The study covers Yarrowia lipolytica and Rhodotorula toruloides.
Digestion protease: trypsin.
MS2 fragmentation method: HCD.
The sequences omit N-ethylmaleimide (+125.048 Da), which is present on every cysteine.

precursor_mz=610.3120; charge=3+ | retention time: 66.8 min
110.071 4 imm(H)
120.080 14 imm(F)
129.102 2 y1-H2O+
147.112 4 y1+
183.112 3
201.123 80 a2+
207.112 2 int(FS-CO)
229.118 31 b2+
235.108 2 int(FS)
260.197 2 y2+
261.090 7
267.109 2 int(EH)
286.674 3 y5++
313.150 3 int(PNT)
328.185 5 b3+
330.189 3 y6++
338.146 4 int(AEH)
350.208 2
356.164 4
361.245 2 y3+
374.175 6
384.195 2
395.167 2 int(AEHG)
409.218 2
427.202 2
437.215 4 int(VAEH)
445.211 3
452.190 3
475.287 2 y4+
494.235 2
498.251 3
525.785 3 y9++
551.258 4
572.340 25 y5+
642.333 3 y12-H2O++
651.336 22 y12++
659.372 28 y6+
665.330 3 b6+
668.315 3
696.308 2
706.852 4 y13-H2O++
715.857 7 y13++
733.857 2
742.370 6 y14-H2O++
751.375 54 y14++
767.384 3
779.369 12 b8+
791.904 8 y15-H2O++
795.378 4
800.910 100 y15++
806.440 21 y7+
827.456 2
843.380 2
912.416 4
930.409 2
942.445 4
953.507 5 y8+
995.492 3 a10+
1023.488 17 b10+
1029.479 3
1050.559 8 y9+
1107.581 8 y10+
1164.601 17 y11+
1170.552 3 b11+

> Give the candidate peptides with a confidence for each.
DLVAEHGGPFFSPNTLK
Est. probability: 0.99
Could also be: none found

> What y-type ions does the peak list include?
y1, y2, y3, y4, y5, y6, y7, y8, y9, y10, y11, y12, y13, y14 and y15.

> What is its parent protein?
RHTO0S03e10132g1_1 (RHTO0S_03e10132g, A0A061AT40, Rhodotorula toruloides), residues 11 to 27 (not unique: other genes encoding it, 2).